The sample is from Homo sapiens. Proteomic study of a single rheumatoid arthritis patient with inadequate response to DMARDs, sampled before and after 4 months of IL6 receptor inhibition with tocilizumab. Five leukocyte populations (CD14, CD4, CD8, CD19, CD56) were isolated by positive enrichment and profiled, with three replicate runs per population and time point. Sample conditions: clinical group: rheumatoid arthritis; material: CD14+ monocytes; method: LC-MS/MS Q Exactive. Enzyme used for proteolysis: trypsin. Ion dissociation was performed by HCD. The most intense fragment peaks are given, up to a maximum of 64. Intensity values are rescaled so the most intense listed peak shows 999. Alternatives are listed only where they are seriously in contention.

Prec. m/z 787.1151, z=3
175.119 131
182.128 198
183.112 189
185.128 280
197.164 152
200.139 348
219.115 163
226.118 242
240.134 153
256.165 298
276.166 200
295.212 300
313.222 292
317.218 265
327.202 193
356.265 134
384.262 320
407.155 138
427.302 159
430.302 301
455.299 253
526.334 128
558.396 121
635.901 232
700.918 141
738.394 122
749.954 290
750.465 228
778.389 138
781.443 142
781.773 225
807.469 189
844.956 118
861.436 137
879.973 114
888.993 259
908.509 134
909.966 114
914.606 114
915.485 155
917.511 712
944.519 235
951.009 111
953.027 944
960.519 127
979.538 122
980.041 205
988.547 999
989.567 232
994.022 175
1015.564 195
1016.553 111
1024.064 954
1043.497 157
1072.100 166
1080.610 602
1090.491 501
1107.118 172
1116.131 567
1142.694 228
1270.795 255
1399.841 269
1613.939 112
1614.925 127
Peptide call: KALAAAGYDVEKNNSRIKLGIK, 50%; else KALAAAGYDVEKNNSRIKLGLK, 50%
The sequence fits with Ile and with Leu.
Observed mass: 2358.323 Da
Annotated peaks (first sequence): y3 at 317.218, y4 at 430.302, y5 at 558.396, y8 at 914.606, y10 at 1142.694, y11 at 1270.795, y11++ at 635.901, y12 at 1399.841, y13++ at 749.954, y14 at 1613.939, y14++ at 807.469, y15++ at 888.993, y16++ at 917.511, y17++ at 953.027, y18++ at 988.547, y19++ at 1024.064, y20++ at 1080.610, y21++ at 1116.131, b2 at 200.139, b3 at 313.222, b4 at 384.262, b5 at 455.299, b6 at 526.334, b9 at 861.436, b10 at 960.519, b21++ at 1107.118, y16-H2O++ at 908.509, y17-NH3++ at 944.519, y18-H2O++ at 979.538, y18-NH3++ at 980.041, y19-NH3++ at 1015.564, y20-NH3++ at 1072.100, b2-H2O at 182.128, b2-NH3 at 183.112, b3-H2O at 295.212, a4 at 356.265, a5 at 427.302, precursor-NH3+++ at 781.443, int AL at 185.128, int ALA at 256.165, int ALAA at 327.202, int AGYD at 407.155, precursor-NH3+++ iso1 at 781.773